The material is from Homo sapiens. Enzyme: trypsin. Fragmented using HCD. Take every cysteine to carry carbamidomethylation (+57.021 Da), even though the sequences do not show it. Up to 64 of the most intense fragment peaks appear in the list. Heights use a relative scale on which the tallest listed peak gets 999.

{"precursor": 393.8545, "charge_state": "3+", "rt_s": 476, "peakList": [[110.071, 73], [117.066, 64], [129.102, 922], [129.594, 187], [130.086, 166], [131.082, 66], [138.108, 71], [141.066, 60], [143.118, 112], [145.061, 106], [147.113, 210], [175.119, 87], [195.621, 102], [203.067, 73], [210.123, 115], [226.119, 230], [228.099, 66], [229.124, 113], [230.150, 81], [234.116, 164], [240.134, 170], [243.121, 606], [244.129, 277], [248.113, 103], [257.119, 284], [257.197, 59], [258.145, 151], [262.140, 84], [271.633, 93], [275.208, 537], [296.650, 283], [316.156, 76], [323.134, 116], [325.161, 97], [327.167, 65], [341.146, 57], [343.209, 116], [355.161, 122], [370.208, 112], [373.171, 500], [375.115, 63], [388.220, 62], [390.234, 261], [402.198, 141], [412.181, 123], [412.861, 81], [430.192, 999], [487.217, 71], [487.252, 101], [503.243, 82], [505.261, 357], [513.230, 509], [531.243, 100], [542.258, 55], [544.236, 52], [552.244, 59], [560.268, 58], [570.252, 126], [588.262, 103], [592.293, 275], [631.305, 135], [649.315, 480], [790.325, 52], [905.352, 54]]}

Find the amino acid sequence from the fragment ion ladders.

Precursor m/z 393.8545 at 3+ works out to 1178.542 Da neutral mass.

For the y series, read from the C-terminus and start from water plus a proton (19.018):
y1 147.113: +128.095 = K
y2 275.208: +128.095 = K
y3 390.234: +115.026 = D
y4 505.261: +115.027 = D
y5 592.293: +87.032 = S
y6 649.315: +57.022 = G
Spacing between the final y ion and MH+: 530.23 = a gap, left open

We read the b series from the N-terminus, starting from a proton (1.007):
b2 258.145: +257.138 = possibly E + K, or R + T (order not shown)
b3 373.171: +115.026 = D
b4 430.192: +57.021 = G
b5 531.243: +101.051 = T
b6 588.262: +57.019 = G
b8 790.325: +202.063 = possibly A + M, or D + S (order not shown)
b9 905.352: +115.027 = D
Last b -> MH+ - H2O (whole peptide): 256.19 = perhaps K + K

Partial sequence: [gap 257.138]DGTGSDDKK.

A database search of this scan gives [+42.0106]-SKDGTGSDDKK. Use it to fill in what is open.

257.138: [+42.0106]-SK, 257.138 by calculation
Calculated mass 1178.542 Da; observed 1178.542 Da.

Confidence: confident
Ions assigned: 117.066 -> GS-CO internal, 129.102 -> y1-H2O+, 129.594 -> y2-NH3++, 130.086 -> y1-NH3+, 138.108 -> y2++, 145.061 -> GS internal, 147.113 -> y1+, 195.621 -> y3++, 203.067 -> SD internal, 230.150 -> a2+, 240.134 -> b2-H2O+, 244.129 -> y4-H2O++, 257.119 -> b5-H2O++, 257.197 -> y2-H2O+, 258.145 -> b2+, 275.208 -> y2+, 296.650 -> y5++, 316.156 -> y6-H2O++, 325.161 -> y6++, 355.161 -> b3-H2O+, 373.171 -> b3+, 375.115 -> GSDD internal, 390.234 -> y3+, 402.198 -> a4+, 412.181 -> b4-H2O+, 430.192 -> b4+, 487.252 -> y4-H2O+, 503.243 -> a5+, 505.261 -> y4+, 513.230 -> b5-H2O+, 531.243 -> b5+, 560.268 -> a6+, 570.252 -> b6-H2O+, 588.262 -> b6+, 592.293 -> y5+, 631.305 -> y6-H2O+, 649.315 -> y6+, 790.325 -> b8+, 905.352 -> b9+